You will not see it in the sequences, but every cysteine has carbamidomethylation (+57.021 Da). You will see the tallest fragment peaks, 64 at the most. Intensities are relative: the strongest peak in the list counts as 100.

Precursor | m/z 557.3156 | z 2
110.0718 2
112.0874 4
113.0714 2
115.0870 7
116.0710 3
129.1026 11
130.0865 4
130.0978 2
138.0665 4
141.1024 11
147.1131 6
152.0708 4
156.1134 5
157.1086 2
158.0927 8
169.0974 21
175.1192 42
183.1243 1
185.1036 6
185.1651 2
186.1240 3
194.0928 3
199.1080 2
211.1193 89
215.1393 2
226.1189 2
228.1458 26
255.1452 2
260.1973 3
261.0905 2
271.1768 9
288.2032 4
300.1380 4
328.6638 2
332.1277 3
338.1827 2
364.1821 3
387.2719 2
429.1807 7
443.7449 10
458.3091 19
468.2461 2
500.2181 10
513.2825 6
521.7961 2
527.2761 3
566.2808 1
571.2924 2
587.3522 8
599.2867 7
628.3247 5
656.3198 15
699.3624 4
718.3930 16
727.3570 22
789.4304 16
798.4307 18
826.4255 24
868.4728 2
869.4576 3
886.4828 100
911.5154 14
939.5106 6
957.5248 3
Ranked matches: {"ARPAMEAVIR": "99%"}
Modified residues: none | Formula: C47H84N16O13S | Theoretical neutral mass: 1112.6124 Da | Explained intensity: 87% | Bonds covered: 9 of 9 | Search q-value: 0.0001 | Protein: Protein Niban 2 (Niban2, Q8R1F1) | Residues: 297-306 | Stretches of unproven order: none
Peaks accounted for:
immonium R-NH3: 112.09
internal PA-CO: 141.10
y1-H2O: 157.11
y1-NH3: 158.09
internal PA: 169.10
y1: 175.12
b2-NH3: 211.12
b2: 228.15
internal ME: 261.09
y2-NH3: 271.18
y2: 288.20
internal PAM: 300.14
b6++: 328.66
internal AME: 332.13
b7++: 364.18
y3: 387.27
internal PAME: 429.18
y8++: 443.74
y4: 458.31
internal PAMEA: 500.22
y9-NH3++: 513.28
y9++: 521.80
b5: 527.28
y5: 587.35
internal PAMEAV: 599.29
a6: 628.32
b6: 656.32
a7: 699.36
y6: 718.39
b7: 727.36
y7: 789.43
a8: 798.43
b8: 826.43
y8-H2O: 868.47
y8-NH3: 869.46
y8: 886.48
a9: 911.52
b9: 939.51

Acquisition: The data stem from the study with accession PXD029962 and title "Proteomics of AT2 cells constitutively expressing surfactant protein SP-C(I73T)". The sample comes from Mus musculus. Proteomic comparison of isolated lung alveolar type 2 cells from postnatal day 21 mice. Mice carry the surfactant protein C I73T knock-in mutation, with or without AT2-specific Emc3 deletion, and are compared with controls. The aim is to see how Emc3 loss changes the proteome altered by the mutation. Protease: trypsin. Data were collected with HCD fragmentation on Q Exactive HF.